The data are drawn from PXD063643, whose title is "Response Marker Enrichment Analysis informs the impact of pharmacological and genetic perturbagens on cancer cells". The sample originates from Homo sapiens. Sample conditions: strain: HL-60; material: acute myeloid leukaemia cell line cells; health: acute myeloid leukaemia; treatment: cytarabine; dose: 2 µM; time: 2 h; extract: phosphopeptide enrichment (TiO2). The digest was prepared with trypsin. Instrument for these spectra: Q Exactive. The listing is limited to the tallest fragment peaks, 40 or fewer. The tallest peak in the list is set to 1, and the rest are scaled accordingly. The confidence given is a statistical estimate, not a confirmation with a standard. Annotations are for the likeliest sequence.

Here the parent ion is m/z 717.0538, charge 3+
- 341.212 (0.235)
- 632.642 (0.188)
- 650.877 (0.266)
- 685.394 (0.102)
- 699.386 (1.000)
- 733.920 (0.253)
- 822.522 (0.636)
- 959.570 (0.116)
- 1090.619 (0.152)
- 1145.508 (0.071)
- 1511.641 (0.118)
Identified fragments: 341.212 is b3, 650.877 is y11 2+, 685.394 is y12-H3PO4 2+, 733.920 is y13-H3PO4 2+, 822.522 is y7, 959.570 is y8, 1090.619 is y9
Hits: {"VIQLMPS[Phospho]PIMHPLILNPR": 0.90}
Chemical formula: C95H162N25O25PS2 | Calculated monoisotopic mass: 2148.1353 Da | Precursor error: +2.0 ppm | Species: Homo sapiens